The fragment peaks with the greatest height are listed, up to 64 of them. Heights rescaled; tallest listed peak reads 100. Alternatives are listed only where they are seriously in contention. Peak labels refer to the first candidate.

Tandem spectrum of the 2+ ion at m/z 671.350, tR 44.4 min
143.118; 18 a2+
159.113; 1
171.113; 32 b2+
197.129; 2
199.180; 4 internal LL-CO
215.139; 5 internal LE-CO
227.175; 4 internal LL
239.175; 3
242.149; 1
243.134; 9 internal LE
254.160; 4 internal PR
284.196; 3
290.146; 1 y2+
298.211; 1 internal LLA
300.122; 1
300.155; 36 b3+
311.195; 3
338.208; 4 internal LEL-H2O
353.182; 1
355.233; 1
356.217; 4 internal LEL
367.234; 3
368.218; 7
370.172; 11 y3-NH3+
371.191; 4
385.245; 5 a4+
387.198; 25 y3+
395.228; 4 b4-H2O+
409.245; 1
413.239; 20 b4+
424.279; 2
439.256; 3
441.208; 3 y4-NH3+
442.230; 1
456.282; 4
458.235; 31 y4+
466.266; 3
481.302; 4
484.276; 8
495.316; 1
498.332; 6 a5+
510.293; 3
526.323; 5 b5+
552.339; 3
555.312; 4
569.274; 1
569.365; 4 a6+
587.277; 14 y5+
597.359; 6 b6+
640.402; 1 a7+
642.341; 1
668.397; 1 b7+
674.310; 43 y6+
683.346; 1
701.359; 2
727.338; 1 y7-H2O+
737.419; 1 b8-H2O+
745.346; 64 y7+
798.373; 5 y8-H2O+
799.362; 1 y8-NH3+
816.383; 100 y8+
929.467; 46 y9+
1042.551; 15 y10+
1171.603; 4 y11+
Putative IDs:
1. GLELLAASEAPRD, 0.90
Modifications: none; Monoisotopic mass: 1340.6936 Da; Matched intensity: 88%; Cleavages seen: 10 of 12; Protein match: Active regulator of SIRT1 (RPS19BP1, Q86WX3); Residues: 9-21; Neutral mass: 1340.685 Da; Order not fixed by the main ion series: G1-L2, R12-D13

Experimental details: The sample derives from Homo sapiens. Spectra were acquired by HCD fragmentation.